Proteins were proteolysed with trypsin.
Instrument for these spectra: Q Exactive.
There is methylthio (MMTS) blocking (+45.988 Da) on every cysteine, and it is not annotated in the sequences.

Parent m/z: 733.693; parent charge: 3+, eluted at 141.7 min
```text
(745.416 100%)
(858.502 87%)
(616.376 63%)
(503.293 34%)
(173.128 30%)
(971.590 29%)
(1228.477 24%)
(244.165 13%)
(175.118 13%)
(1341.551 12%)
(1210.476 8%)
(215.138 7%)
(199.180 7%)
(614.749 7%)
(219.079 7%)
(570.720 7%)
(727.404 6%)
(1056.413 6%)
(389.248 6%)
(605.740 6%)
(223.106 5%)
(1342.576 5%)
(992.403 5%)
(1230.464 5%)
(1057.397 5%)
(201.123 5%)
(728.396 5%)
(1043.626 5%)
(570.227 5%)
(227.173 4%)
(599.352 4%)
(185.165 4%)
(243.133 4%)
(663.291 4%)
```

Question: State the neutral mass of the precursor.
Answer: 2198.057 Da; that is (m/z − 1.00728) times 3.

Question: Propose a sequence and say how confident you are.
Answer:
1) AM[+15.9949]ENNHDLDTALLELNTLR, probability 99%

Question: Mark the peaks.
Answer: 175.118 is y1; 389.248 is y3; 503.293 is y4; 616.376 is y5; 745.416 is y6; 858.502 is y7; 971.590 is y8; 219.079 is b2; 1056.413 is b9; 1228.477 is b11; 614.749 is b11^2+; 1341.551 is b12; 599.352 is y5-NH3; 727.404 is y6-H2O; 728.396 is y6-NH3; 992.403 is b9-CH4SO; 570.227 is b10-H2O^2+; 570.720 is b10-NH3^2+; 1210.476 is b11-H2O; 605.740 is b11-H2O^2+; 199.180 is LL-CO internal; 215.138 is TL internal; 227.173 is LL internal; 243.133 is LE internal

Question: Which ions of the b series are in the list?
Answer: b2, b9, b11 and b12.

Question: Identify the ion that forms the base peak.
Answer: The m/z 745.416 peak is y6, meaning the last 6 residues (ELNTLR), charge 1+.

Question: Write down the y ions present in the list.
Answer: y1, y3, y4, y5, y6, y7 and y8.

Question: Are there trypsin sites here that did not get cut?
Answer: The peptide contains none.